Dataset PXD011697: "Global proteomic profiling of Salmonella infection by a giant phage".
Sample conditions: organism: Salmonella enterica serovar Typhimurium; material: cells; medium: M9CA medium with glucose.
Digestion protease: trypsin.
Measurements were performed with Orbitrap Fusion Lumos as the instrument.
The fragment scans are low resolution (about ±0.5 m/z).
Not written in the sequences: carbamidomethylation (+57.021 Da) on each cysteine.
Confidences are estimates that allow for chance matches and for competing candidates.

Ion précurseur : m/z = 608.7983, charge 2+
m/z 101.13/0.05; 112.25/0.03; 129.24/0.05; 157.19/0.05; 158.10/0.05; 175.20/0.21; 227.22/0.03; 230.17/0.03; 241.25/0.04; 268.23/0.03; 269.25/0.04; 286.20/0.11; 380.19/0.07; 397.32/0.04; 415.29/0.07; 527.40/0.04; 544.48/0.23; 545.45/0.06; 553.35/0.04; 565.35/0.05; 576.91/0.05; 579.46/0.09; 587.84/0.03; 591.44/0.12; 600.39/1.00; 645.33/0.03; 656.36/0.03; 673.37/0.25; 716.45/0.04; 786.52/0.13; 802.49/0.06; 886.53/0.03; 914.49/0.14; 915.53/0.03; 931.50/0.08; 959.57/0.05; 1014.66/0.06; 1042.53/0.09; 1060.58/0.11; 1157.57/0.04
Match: REEEELQQR - 0.99
PTMs: none | Monoisotopic mass: 1215.5844 Da | Error: -1.9 ppm | Explained intensity: 49% | Neutral mass: 1215.582 Da
Peak assignments: 673.37: b5 or y5, 544.48: y4, 175.20: y1, 914.49: b7, 786.52: b6, 1060.58: y8, 286.20: b2, 1042.53: b8, 931.50: y7, 415.29: b3, 802.49: y6, 545.45: y4 isotope, 157.19: y1-H2O, 129.24: a1, 269.25: b2-NH3, 397.32: b3-H2O, 268.23: b2-H2O, 886.53: a7, 915.53: b7 isotope, 645.33: a5